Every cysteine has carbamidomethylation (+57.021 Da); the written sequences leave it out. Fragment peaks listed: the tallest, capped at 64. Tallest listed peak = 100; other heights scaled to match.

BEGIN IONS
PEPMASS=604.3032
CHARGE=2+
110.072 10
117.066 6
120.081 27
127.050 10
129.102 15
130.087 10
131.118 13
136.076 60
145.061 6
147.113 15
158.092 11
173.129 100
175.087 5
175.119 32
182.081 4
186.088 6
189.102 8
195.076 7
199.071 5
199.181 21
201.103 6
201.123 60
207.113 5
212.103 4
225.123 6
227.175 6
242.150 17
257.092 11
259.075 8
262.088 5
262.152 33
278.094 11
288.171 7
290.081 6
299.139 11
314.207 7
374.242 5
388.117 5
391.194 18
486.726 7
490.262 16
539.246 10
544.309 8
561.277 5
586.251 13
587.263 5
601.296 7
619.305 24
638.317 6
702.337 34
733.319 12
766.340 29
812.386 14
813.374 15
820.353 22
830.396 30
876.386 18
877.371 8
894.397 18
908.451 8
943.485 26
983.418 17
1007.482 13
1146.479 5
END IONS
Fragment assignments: 175.119 (y1 +R); 262.152 (y2 +S); 391.194 (y3 +E); 490.262 (y4 +V); 619.305 (y5 +E); 766.340 (y6 +M[Oxidation]); 894.397 (y7 +Q); 1007.482 (y8 +L); 201.123 (b2 +SL); 314.207 (b3 +L); 158.092 (y1-NH3); 601.296 (y5-H2O); 702.337 (y6-CH4SO); 830.396 (y7-CH4SO); 876.386 (y7-H2O); 877.371 (y7-NH3); 943.485 (y8-CH4SO); 173.129 (a2); 199.181 (internal-LL-CO); 227.175 (internal-LL); 242.150 (internal-LQ)
ID: SLLQM[Oxidation]EVESR
Confidence: firm, 99%
Modifications: oxidation on M5
Formula: C49H86N14O19S
Theoretical neutral mass: 1206.5914 Da
Observed mass: 1206.592 Da

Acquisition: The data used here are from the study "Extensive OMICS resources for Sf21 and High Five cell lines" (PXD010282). Species in the dataset: Spodoptera frugiperda and Trichoplusia ni. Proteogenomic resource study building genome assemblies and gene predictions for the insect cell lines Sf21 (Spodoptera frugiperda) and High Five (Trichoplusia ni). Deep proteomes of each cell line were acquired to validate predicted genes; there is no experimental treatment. The protease used was trypsin. Fragment peaks have been charge-reduced to 1+ wherever their charge could be determined.